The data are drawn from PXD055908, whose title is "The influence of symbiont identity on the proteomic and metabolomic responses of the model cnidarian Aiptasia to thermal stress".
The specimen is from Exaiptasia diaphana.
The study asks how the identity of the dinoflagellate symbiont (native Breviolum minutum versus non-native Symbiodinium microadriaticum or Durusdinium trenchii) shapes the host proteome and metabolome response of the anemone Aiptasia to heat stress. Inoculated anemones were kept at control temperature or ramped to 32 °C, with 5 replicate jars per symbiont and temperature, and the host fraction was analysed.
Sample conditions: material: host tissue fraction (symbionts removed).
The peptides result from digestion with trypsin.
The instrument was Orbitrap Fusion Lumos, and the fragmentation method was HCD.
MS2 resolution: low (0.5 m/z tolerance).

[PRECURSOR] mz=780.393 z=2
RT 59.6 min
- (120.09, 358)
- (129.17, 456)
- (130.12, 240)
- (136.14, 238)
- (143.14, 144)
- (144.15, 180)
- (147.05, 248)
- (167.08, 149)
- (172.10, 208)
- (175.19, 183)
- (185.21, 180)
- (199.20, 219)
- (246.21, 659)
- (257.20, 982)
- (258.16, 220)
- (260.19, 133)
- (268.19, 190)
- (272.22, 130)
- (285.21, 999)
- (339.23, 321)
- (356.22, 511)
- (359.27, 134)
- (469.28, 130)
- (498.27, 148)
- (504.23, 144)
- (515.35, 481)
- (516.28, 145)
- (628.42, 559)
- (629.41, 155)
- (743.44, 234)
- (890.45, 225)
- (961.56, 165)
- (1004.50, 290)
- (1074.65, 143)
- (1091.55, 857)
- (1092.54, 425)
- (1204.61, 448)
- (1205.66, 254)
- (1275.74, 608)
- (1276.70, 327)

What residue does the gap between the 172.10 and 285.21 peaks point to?
Difference 113.11, in line with leucine or isoleucine (L/I) (residue mass 113.08).

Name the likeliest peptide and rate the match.
(cam)-NLAISNFDLPGDAR
Reliability: high

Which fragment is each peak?
- y1 +R, 175.19
- y2 +A, 246.21
- y5 +PGD, 515.35
- y6 +L, 628.42
- y7 +D, 743.44
- y8 +F, 890.45
- y9 +N, 1004.50
- y10 +S, 1091.55
- y11 +I, 1204.61
- y12 +A, 1275.74
- b1 +(cam)-N, 172.10
- b2 +L, 285.21
- b3 +A, 356.22
- b4 +I, 469.28
- y5-17, 498.27
- b2-17, 268.19
- b3-17, 339.23
- a1, 144.15
- a2, 257.20
- immonium F, 120.09
- y5 13C, 516.28
- y6 13C, 629.41
- y10 13C, 1092.54
- y11 13C, 1205.66
- y12 13C, 1276.70

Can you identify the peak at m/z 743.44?
mz=743.44; ion=y7; description=the last 7 residues (DLPGDAR), charge 1+

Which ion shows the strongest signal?
m/z 285.21 = b2; the first 2 residues (NL), charge 1+.

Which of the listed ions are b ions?
b1, b2, b3 and b4.